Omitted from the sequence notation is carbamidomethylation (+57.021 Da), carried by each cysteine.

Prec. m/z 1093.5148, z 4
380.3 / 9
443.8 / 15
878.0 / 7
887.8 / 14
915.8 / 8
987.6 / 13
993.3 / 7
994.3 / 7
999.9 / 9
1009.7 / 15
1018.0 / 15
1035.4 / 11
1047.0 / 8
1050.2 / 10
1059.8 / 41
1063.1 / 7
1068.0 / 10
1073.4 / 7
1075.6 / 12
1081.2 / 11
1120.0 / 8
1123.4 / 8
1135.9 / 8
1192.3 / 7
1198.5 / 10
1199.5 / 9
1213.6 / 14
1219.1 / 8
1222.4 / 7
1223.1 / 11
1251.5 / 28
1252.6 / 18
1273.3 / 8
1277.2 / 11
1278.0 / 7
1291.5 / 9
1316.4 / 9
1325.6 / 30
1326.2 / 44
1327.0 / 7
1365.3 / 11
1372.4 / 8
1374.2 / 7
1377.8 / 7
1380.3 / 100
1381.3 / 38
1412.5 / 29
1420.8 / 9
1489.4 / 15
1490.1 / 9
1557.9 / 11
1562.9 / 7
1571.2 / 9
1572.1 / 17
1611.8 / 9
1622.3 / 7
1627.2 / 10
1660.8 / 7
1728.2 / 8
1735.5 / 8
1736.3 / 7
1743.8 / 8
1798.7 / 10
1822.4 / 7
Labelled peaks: 443.8 (y8++), 1251.5 (y21++), 1372.4 (y23++ +NK), 1489.4 (y25++ +YA), 993.3 (y25+++), 1571.2 (y26++ +Y), 1627.2 (y27++ +L), 1325.6 (y33+++), 1557.9 (b12), 1018.0 (b16++), 1743.8 (b28++), 1213.6 (b10-H2O), 1198.5 (y30+++ or y11-NH3)
Peptide candidates: {"HPYFYAPELLYYANKYNGVFQECCQAE(me)DKGACLLPK": "very weak", "HPYFYAPELLYYANKYNGVFQECCQAED(me)KGACLLPK": "very weak"}
Measured neutral mass: 4370.030 Da

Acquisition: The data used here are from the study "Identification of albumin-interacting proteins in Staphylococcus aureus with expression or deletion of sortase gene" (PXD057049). The sample material stems from Staphylococcus aureus. Sample details: genotype: wild type; treatment: albumin bait; extract: albumin pull-down. The digest was prepared with trypsin. The instrument was LTQ Orbitrap Elite, and the fragmentation method was CID. The fragment scans are low resolution (about ±0.5 m/z).